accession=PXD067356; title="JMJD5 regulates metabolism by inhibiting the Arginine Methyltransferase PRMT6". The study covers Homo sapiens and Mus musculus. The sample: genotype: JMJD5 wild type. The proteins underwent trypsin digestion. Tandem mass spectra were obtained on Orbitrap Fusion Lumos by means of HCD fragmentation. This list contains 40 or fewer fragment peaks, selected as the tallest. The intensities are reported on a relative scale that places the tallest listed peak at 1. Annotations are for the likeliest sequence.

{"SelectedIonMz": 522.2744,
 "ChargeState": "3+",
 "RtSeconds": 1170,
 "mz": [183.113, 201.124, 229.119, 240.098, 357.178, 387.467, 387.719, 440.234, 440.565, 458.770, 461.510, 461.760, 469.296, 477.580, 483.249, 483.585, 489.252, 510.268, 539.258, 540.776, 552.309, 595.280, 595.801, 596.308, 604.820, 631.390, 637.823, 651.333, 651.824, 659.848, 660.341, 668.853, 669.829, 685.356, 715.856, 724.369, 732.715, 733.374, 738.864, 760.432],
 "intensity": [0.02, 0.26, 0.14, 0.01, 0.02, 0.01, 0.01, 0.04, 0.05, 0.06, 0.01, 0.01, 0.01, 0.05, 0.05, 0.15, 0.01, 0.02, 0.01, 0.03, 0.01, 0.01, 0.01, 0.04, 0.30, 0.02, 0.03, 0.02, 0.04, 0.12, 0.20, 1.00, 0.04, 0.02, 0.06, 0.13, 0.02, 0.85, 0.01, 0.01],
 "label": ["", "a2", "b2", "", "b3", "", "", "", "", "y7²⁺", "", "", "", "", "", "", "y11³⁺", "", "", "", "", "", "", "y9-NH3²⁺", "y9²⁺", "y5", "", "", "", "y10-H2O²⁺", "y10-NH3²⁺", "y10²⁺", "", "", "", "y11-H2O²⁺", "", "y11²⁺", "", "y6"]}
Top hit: VEQYERETNRLK, probability 99%
Modified residues: none
Chemical formula: C66H109N21O23
Calculated mass: 1563.8005 Da
Precursor mass error: +0.5 ppm
Observed mass: 1563.801 Da